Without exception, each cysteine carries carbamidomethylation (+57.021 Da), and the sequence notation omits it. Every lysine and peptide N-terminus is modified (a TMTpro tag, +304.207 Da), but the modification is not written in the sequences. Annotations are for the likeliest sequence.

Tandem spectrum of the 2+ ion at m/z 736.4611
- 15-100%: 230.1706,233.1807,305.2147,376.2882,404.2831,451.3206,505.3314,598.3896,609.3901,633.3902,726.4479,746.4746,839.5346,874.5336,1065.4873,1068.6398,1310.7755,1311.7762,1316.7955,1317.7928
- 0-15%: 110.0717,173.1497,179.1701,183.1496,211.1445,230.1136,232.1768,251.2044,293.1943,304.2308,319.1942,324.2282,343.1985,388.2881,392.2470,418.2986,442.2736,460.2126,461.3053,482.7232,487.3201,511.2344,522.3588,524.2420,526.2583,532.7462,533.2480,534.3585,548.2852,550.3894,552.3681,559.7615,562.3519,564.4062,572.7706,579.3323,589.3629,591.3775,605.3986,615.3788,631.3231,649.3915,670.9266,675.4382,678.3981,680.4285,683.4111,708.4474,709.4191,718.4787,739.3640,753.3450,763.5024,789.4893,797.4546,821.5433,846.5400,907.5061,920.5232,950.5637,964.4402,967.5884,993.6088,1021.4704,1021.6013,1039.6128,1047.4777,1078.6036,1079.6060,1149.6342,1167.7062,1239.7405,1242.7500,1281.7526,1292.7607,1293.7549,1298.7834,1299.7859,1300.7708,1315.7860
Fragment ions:
451.3206,y(1) +K
598.3896,y(2) +F
726.4479,y(3) +Q
839.5346,y(4) +L
967.5884,y(5) +Q
1068.6398,y(6) +T
404.2831,b(1) +V
505.3314,b(2) +T
633.3902,b(3) +Q
746.4746,b(4) +L
874.5336,b(5) +Q
1021.6013,b(6) +F
709.4191,y(3)-17
950.5637,y(5)-17
487.3201,b(2)-18
615.3788,b(3)-18
376.2882,a(1)
605.3986,a(3)
718.4787,a(4)
846.5400,a(5)
993.6088,a(6)
343.1985,internal TQL
305.2147,intact tag
Peptide call: VTQLQFK
Confidence: secure, 99%
Alternatives: none in contention
Mass error: +1.4 ppm
Intensity explained: 41%
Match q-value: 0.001
Source protein: RILP-like protein 2 (RILPL2, Q969X0)
Location: 61-67
Measured neutral mass: 1470.908 Da
Order not shown by the fragments: none

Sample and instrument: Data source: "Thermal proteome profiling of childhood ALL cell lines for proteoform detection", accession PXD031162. Sample from Homo sapiens. Peptides were produced with trypsin as the protease. These are HCD spectra acquired on Q Exactive HF.